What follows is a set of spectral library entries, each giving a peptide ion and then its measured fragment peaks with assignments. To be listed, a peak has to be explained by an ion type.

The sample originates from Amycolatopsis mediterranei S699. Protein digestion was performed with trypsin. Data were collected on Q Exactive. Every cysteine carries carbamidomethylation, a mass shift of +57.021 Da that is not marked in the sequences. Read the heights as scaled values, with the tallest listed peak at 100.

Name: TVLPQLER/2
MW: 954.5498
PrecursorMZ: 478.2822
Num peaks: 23
70.066 33 imm(P)
72.081 41 imm(V)
74.060 6 a1
84.045 7 imm(E-H2O)
86.097 64 imm(L/I)
101.071 8 imm(Q)
102.055 5 imm(E)
112.087 2 imm(R-NH3)
158.092 2 y1-NH3
173.128 77 a2
175.119 26 y1
183.112 2 b2-H2O
201.123 63 b2
226.118 4 PQ internal
313.169 2 y5-NH3++
314.207 4 b3
321.682 45 y5++
378.224 6 y6++
417.244 5 y3
624.348 1 y5-H2O
625.327 6 y5-NH3
642.358 100 y5
755.438 35 y6
Confidence: very strong

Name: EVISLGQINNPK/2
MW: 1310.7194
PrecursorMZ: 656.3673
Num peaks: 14
101.071 7 imm(Q)
129.102 8 y1-H2O
201.123 100 a2
211.108 8 b2-H2O
229.118 67 b2
244.164 21 y2
411.223 22 b4-H2O
472.250 25 y4
585.335 23 y5
713.389 10 y6
753.385 8 y7-NH3
770.418 85 y7
883.495 20 y8
970.530 58 y9
Confidence: very strong

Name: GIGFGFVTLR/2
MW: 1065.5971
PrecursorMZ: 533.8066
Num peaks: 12
86.097 23 imm(L/I)
120.081 21 imm(F)
143.118 100 a2
171.112 30 b2
175.118 11 y1
228.135 20 b3
389.245 7 y3
488.316 21 y4
524.800 12 precursor-H2O++
692.407 62 y6
839.469 11 y7
896.496 84 y8
Confidence: very strong